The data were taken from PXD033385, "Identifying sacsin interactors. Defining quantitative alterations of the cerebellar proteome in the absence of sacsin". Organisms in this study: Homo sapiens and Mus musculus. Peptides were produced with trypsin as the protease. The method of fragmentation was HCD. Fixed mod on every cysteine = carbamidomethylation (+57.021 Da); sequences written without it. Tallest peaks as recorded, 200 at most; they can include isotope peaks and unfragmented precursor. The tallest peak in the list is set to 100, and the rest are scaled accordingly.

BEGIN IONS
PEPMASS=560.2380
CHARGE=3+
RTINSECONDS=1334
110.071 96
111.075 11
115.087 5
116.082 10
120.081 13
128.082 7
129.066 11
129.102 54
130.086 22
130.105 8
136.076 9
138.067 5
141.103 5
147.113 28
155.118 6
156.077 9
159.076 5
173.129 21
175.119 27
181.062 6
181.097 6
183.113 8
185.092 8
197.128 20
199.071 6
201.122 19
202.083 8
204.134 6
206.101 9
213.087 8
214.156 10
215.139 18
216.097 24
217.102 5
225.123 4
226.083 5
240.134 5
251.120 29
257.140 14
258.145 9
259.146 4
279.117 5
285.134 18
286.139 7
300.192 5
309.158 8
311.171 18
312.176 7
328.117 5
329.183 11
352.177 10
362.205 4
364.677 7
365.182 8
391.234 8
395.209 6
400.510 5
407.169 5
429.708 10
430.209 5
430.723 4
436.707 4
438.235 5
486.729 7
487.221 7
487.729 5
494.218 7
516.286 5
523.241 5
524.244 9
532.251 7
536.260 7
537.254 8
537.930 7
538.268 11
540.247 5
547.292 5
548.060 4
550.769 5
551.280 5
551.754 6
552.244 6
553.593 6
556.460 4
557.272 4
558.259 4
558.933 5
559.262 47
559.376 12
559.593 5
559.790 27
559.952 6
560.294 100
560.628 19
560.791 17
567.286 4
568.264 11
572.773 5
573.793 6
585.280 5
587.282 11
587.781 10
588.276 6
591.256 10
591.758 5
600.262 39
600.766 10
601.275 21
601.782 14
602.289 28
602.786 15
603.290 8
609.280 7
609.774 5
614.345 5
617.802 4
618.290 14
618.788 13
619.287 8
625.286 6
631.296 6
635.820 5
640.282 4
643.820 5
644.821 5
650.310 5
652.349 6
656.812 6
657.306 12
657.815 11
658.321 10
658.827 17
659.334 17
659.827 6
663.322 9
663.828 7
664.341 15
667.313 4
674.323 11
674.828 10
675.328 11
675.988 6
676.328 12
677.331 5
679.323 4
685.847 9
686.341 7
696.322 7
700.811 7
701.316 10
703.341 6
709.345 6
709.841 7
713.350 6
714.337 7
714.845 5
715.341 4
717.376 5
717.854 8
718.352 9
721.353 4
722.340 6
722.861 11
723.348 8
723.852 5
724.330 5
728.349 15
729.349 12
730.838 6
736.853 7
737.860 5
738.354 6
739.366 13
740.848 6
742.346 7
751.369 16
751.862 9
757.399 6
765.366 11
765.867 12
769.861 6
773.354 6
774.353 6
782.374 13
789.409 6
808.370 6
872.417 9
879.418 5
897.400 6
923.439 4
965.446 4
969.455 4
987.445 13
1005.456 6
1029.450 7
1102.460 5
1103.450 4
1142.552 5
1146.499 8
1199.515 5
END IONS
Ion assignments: {"175.119": "y1 +R", "631.296": "y5", "728.349": "y6 +P", "364.677": "y6(2+)", "436.707": "y8(2+) +GS", "494.218": "y9(2+) +N(+0.98)", "1102.460": "y10 +D", "1199.515": "y11 +P", "600.262": "y11(2+)", "279.117": "b2 +MF", "395.209": "y3-H2O", "591.256": "y11-H2O(2+)", "251.120": "a2", "110.071": "immonium H", "120.081": "immonium F", "111.075": "immonium H iso1", "591.758": "y11-H2O(2+) iso1", "600.766": "y11(2+) iso1", "729.349": "y6 iso1"}
Match: MFSNPDN(+0.98)GSPAM(+15.99)THR, probability 65%; alternatively MFSNPDN(+0.98)GSPAMTH(+15.99)R, probability 5%